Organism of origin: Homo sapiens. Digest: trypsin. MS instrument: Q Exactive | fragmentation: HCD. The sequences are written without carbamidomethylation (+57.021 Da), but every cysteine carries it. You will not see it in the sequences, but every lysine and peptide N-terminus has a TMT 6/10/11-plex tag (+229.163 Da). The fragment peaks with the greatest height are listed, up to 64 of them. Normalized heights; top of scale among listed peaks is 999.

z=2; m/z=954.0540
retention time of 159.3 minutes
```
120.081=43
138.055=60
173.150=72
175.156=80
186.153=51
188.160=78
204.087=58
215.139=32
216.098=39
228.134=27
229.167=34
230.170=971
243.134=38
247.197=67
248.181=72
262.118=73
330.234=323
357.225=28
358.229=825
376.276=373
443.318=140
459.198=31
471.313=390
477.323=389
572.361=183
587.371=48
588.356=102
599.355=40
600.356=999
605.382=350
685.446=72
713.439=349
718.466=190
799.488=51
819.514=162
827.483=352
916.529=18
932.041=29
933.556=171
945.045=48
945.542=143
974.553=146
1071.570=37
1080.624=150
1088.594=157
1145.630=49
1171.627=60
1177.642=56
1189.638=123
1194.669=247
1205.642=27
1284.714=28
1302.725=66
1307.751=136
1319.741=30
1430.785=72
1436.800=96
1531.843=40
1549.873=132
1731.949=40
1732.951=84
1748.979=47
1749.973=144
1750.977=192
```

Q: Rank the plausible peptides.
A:
* QLEINFNTLQTK | 99%

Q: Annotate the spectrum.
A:
* 120.081 = imm. F
* 215.139 = int(TL)
* 216.098 = int(NT)
* 228.134 = int(IN)
* 230.170 = tag ion
* 243.134 = int(LE)
* 262.118 = int(NF)
* 330.234 = a1
* 358.229 = b1
* 376.276 = y1
* 443.318 = a2
* 471.313 = b2
* 477.323 = y2
* 572.361 = a3
* 587.371 = y3-H2O
* 588.356 = y3-NH3
* 600.356 = b3
* 605.382 = y3
* 685.446 = a4
* 713.439 = b4
* 718.466 = y4
* 799.488 = a5
* 819.514 = y5
* 827.483 = b5
* 916.529 = y6-NH3
* 933.556 = y6
* 945.045 = parent-H2O^2
* 945.542 = parent-NH3^2
* 974.553 = b6
* 1071.570 = b7-NH3
* 1080.624 = y7
* 1088.594 = b7
* 1171.627 = b8-H2O
* 1177.642 = y8-NH3
* 1189.638 = b8
* 1194.669 = y8
* 1284.714 = b9-H2O
* 1302.725 = b9
* 1307.751 = y9
* 1430.785 = b10
* 1436.800 = y10
* 1531.843 = b11
* 1549.873 = y11

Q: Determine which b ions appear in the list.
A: b1, b2, b3, b4, b5, b6, b7, b8, b9, b10 and b11.